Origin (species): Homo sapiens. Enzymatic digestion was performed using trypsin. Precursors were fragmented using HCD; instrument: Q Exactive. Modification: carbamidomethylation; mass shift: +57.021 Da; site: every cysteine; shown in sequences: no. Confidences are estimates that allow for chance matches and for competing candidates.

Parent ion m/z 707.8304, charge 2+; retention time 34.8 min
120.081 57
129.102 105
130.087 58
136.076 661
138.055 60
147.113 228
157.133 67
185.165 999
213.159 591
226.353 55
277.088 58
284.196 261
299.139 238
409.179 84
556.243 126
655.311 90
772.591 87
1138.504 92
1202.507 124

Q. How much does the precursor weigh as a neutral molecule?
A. With 1.00728 as the proton mass, (m/z − 1.00728) × 2 = 1413.646 Da.

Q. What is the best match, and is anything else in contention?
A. LVAAM(+15.99)EEVFM(+15.99)DK [confident, 99%]

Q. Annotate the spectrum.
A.
ion	m/z
y(1)	147.113
y(3)	409.179
y(4)	556.243
y(5)	655.311
y(10)	1202.507
b(2)	213.159
b(3)	284.196
y(1)-H2O	129.102
y(1)-NH3	130.087
y(10)-CH4SO	1138.504
a(2)	185.165
immonium F	120.081

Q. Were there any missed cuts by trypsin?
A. It has none.

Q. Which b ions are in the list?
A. b2 and b3.